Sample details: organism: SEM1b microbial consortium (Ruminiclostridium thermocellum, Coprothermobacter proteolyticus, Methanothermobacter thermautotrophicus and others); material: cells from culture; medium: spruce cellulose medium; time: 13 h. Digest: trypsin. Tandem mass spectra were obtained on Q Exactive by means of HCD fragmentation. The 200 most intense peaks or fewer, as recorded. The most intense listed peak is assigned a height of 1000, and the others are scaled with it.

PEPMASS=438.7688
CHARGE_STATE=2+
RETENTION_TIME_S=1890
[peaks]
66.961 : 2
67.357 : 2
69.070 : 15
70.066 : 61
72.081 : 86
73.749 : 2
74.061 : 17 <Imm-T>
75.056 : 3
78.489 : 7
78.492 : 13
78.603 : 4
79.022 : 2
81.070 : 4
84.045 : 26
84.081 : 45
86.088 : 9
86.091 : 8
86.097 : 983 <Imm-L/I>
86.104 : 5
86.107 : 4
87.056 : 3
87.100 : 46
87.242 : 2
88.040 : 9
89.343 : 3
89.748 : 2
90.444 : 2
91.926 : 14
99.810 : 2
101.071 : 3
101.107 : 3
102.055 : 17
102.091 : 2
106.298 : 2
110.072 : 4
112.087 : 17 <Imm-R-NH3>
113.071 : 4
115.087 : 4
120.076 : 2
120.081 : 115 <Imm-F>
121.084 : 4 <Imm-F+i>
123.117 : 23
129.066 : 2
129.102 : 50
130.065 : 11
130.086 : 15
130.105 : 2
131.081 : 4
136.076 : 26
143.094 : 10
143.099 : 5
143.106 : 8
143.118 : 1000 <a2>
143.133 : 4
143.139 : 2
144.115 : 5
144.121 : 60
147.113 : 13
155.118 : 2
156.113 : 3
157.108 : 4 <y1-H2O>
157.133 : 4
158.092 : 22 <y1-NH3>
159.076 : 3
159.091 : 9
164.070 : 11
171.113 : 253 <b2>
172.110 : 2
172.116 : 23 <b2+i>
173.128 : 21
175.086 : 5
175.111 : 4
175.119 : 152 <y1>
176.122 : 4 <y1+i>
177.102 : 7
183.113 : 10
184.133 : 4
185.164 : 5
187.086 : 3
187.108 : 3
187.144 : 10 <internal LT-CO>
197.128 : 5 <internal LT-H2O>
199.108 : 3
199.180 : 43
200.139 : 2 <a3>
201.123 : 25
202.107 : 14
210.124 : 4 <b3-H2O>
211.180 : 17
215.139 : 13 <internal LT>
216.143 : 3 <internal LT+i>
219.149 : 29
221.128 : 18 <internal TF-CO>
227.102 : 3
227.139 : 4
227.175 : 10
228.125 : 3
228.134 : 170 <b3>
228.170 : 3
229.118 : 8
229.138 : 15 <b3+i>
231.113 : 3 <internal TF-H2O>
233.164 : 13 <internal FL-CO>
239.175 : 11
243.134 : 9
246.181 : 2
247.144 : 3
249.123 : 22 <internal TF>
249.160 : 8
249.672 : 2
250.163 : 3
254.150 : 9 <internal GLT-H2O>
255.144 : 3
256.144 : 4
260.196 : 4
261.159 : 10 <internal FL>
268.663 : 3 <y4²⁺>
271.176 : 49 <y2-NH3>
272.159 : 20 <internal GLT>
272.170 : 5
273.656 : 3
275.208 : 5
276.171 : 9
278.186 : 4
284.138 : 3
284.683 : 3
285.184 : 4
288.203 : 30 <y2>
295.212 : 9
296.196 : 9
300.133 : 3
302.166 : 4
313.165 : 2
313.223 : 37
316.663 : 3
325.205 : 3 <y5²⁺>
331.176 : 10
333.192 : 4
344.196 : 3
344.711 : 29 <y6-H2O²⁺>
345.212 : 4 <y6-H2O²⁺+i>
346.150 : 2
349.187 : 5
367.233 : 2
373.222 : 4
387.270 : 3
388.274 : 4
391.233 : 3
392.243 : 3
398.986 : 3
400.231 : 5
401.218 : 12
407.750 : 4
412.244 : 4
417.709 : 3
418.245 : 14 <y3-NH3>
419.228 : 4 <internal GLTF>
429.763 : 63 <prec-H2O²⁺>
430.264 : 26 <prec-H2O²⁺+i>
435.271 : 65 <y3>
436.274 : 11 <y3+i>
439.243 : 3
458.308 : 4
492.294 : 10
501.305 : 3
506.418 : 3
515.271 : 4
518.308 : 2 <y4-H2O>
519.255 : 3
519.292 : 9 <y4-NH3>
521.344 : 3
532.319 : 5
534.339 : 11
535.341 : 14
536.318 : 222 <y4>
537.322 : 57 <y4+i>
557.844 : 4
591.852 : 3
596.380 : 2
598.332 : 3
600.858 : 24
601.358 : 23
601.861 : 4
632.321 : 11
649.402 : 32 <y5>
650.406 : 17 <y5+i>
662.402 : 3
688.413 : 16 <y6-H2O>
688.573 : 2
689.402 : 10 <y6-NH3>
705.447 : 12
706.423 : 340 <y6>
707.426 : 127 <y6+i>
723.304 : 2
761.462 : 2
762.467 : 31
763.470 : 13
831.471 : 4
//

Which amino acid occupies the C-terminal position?
R = arginine.

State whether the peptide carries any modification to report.
Negative.

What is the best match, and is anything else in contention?
GLGLTFLR (confidence 99%)

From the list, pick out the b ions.
b2 and b3.